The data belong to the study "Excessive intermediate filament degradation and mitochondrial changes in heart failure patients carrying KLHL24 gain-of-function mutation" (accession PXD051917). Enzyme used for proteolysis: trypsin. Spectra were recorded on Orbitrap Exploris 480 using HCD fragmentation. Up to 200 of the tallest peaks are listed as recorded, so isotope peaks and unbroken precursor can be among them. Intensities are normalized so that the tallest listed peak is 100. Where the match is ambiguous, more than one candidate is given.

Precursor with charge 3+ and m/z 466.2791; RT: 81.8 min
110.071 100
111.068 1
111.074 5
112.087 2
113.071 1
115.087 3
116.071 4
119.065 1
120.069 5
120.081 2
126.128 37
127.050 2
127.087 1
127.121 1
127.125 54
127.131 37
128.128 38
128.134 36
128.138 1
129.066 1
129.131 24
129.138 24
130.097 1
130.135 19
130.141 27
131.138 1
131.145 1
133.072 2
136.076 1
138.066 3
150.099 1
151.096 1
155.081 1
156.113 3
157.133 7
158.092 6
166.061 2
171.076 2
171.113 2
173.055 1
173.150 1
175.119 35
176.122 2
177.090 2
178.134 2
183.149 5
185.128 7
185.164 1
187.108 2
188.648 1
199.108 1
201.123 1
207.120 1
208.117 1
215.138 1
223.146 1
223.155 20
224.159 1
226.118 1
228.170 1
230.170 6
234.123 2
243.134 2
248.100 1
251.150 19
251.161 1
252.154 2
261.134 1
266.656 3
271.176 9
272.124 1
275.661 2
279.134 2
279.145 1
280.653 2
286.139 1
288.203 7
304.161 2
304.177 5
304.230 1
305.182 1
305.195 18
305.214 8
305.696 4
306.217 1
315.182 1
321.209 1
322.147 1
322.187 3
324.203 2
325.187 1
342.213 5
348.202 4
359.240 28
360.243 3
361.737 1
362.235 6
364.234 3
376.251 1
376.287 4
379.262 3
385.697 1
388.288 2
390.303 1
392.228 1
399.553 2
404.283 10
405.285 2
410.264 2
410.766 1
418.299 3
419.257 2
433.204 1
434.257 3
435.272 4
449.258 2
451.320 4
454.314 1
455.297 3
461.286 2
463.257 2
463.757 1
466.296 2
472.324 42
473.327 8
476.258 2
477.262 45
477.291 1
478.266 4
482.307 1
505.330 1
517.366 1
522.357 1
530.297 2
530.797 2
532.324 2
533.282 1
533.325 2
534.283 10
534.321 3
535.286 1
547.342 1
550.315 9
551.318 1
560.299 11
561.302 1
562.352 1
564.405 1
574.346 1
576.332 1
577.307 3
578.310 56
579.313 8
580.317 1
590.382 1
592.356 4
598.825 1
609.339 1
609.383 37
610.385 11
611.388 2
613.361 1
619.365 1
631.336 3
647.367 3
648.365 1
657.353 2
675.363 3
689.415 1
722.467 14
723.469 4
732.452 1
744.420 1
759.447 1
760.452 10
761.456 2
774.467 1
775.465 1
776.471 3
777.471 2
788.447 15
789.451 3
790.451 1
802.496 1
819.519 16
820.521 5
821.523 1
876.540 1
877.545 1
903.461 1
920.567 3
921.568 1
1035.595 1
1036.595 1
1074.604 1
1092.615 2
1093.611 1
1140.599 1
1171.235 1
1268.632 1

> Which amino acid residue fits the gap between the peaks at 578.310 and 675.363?
Taking the difference yields 97.053, in agreement with proline (P), residue mass 97.053.

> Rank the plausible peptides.
1. (tmtpro)-GDTPLHIAIR (prob. 99%)

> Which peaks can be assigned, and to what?
110.071: H immonium, 111.074: H immonium isotope, 112.087: R-NH3 immonium, 126.128: reporter ion, 127.121: reporter ion, 127.125: reporter ion, 127.131: reporter ion, 128.128: reporter ion, 128.134: reporter ion, 128.138: reporter ion, 129.131: reporter ion, 129.138: reporter ion, 130.135: reporter ion, 130.141: reporter ion, 131.138: reporter ion, 131.145: reporter ion, 157.133: IA-CO internal, 158.092: y1-NH3+, 171.113: TP-CO internal, 175.119: y1+, 176.122: y1+ isotope, 185.128: IA internal, 199.108: TP internal, 223.155: LH-CO internal, 224.159: LH-CO internal isotope, 251.150: LH internal, 252.154: LH internal isotope, 271.176: y2-NH3+, 288.203: y2+, 305.195: y5++, 305.214: cleaved tag, 305.696: y5++ isotope, 306.217: cleaved tag isotope, 322.187: HIA internal, 342.213: y3-NH3+, 348.202: PLH internal, 359.240: y3+, 360.243: y3+ isotope, 361.737: y6++, 362.235: b1+, 364.234: LHI internal, 410.264: y7++, 410.766: y7++ isotope, 435.272: LHIA internal, 454.314: y4-H2O+, 455.297: y4-NH3+, 461.286: PLHI internal, 463.257: b6++, 463.757: b6++ isotope, 472.324: y4+, 473.327: y4+ isotope, 477.262: b2+, 478.266: b2+ isotope, 532.324: PLHIA internal, 550.315: a3+, 551.318: a3+ isotope, 560.299: b3-H2O+, 561.302: b3-H2O+ isotope, 578.310: b3+, 579.313: b3+ isotope, 580.317: b3+ 2nd isotope, 592.356: y5-NH3+, 609.383: y5+, 610.385: y5+ isotope, 611.388: y5+ 2nd isotope, 647.367: a4+, 648.365: a4+ isotope, 657.353: b4-H2O+, 675.363: b4+, 722.467: y6+, 723.469: y6+ isotope, 760.452: a5+, 761.456: a5+ isotope, 788.447: b5+, 789.451: b5+ isotope, 790.451: b5+ 2nd isotope, 802.496: y7-NH3+, 819.519: y7+, 820.521: y7+ isotope, 821.523: y7+ 2nd isotope, 920.567: y8+, 921.568: y8+ isotope, 1035.595: y9+, 1036.595: y9+ isotope

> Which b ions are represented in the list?
b1, b2, b3, b4, b5 and b6.

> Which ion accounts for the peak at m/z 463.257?
At m/z 463.257 the ion is b6++, which denotes the first 6 residues (GDTPLH), charge 2+.

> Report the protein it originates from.
Kinase D-interacting substrate of 220 kDa (KIDINS220, Q9ULH0), residues 368 to 377.

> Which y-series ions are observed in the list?
y1, y2, y3, y4, y5, y6, y7, y8 and y9.